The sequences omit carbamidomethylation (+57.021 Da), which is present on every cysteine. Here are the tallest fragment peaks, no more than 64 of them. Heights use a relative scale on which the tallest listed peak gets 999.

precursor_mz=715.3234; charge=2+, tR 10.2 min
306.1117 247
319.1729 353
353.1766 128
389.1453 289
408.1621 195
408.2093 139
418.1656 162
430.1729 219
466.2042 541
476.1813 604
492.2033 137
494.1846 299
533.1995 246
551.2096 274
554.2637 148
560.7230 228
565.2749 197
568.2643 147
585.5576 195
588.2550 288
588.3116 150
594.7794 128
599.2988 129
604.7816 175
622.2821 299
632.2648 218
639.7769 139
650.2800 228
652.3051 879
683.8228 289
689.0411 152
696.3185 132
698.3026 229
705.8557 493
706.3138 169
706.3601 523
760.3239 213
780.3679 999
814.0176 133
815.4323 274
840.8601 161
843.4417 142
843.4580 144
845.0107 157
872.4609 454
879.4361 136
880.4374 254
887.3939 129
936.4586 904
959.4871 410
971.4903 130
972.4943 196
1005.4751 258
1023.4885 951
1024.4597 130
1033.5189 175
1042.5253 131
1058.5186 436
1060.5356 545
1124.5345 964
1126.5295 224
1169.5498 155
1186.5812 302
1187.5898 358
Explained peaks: 780.3679 (y7); 1124.5345 (y11); 1023.4885 (y10); 936.4586 (y9); 652.3051 (y6); 476.1813 (b5-H2O); 1060.5356 (y11-CH4SO); 466.2042 (y4); 872.4609 (y9-CH4SO); 959.4871 (y10-CH4SO); 319.1729 (y3); 494.1846 (b5); 622.2821 (a7); 389.1453 (b4-H2O); 551.2096 (b6); 815.4323 (y8-CH4SO); 1005.4751 (y10-H2O); 306.1117 (b3); 533.1995 (b6-H2O); 650.2800 (b7); 632.2648 (b7-H2O); 760.3239 (b8-H2O); 565.2749 (y5); 706.3138 (precursor-H2O 2+); 588.3116 (y6-CH4SO); 554.2637 (y11-NH3 2+); 879.4361 (y8)
Proposed sequence: SAM[Oxidation]TSGVQSVM[Oxidation]GSR (prob. 99%)
Calculated mass: 1428.6337 Da
Mass error: -1.0 ppm
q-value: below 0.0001
From protein: Perilipin-3 (Plin3, Q9DBG5)
Protein positions: 171-184
Precursor neutral mass: 1428.632 Da

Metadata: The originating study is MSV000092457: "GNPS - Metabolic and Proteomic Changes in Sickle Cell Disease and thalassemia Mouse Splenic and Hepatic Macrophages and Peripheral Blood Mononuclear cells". Organism(s): Mus musculus. Digestion enzyme: trypsin. MS instrument: timsTOF Pro 2.